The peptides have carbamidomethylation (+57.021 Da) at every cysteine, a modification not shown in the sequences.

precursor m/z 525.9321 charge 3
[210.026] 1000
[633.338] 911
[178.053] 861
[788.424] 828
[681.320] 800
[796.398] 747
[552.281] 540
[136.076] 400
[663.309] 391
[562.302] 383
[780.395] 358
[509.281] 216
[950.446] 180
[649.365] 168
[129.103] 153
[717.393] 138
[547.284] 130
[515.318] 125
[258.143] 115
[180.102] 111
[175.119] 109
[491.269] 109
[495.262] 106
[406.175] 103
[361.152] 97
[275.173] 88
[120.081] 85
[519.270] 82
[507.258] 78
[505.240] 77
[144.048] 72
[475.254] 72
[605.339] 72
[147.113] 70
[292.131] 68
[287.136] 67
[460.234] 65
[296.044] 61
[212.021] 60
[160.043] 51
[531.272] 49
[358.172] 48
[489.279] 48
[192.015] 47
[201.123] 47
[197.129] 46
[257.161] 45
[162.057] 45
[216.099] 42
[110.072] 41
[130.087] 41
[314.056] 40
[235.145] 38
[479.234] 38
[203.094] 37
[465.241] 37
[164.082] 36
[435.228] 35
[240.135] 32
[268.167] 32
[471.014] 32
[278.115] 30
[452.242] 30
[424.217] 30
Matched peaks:
  633.338 b(7)
  681.320 y(6)
  796.398 b(8)
  552.281 y(5)
  136.076 Imm-Y
  663.309 y(6)-H2O
  562.302 b(6)
  780.395 y(7)
  129.103 y(1)-H2O
  258.143 y(2)-NH3
  491.269 b(5)
  495.262 y(4)
  406.175 internal GGYQ
  275.173 y(2)
  120.081 Imm-F
  147.113 y(1)
  292.131 internal YQ
  287.136 internal ASGA
  257.161 y(2)-H2O
  216.099 internal ASG
  130.087 y(1)-NH3
  278.115 internal GGY
Proposed peptides:
- KFASGAAYVEGGYQK: 99%
Precursor error: +1.0 ppm
Share of listed intensity explained: 51%
Backbone bonds with an ion: 9 of 14
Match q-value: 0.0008
Protein: Uncharacterized protein (CHLRE_09g405500v5, A0A2K3DF70)
Residues: 21-35
Protein's organism: Chlamydomonas reinhardtii
Observed mass: 1574.774 Da
Order taken from the database: K1-G5, G12-Y13

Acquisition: The sample was prepared from Chlamydomonas reinhardtii. The sample: material: isolated lipid droplets; treatment: nitrogen starvation; genotype: wild type. The digesting enzyme was trypsin. The peptides were measured on Q Exactive HF.